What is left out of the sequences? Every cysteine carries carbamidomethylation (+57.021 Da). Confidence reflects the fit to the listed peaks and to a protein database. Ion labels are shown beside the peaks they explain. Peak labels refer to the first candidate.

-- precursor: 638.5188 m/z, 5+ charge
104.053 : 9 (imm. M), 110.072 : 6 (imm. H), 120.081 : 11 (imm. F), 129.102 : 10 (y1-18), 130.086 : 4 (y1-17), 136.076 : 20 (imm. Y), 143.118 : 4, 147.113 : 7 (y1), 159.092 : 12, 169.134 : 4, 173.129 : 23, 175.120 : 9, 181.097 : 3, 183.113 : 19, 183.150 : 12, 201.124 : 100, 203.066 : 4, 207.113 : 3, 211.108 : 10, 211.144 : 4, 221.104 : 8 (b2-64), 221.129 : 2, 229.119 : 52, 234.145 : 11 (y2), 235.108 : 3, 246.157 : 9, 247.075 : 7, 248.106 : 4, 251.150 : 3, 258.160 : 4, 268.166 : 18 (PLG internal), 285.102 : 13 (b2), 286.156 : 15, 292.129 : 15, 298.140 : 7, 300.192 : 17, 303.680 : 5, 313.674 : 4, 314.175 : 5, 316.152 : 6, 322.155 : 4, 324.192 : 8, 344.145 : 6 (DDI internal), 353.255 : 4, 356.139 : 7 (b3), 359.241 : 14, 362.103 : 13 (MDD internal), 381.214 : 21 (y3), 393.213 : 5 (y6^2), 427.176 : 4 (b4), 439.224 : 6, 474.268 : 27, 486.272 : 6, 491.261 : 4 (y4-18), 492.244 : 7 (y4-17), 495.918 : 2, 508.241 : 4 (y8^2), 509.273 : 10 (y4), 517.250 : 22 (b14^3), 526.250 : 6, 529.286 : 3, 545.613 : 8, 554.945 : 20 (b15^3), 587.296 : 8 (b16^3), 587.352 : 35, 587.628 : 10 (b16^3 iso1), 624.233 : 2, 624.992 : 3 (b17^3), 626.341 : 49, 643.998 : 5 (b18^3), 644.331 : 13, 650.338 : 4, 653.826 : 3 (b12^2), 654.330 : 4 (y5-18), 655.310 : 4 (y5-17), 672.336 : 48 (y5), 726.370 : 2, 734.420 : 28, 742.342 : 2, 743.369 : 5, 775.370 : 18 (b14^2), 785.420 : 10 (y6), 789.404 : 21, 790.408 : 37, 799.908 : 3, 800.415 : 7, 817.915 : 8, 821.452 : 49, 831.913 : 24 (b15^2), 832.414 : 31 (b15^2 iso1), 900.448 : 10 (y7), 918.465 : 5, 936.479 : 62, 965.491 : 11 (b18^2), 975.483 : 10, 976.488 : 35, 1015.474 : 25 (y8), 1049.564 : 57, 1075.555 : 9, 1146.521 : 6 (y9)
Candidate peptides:
- M[Oxidation]HAAYIRPGGVHQDLPLGLMDDIYQFSK: 99%
Modifications: oxidation on M1
Mass error: -0.2 ppm
Intensity explained: 34%
Bonds covered: 18 of 27
From protein: NADH dehydrogenase [ubiquinone] iron-sulfur protein 2, mitochondrial (NDUFS2, O75306)
Residues: 222-249
Observed mass: 3187.558 Da
Probable second peptide in the scan: EVLDSFLDLAR (2+), giving 175.120 is y1; 229.119 is b2; 246.157 is y2; 359.241 is y3; 474.268 is y4; 587.352 is y5; 734.420 is y6; 821.452 is y7; 936.479 is y8; 1049.564 is y9

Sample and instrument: Sample details: material: SDS-PAGE gel band of immunoprecipitate; treatment: immunoprecipitation with monoclonal antibody; extract: antibody pull-down, in-gel digest. Enzyme used for proteolysis: trypsin. The fragmentation method was HCD.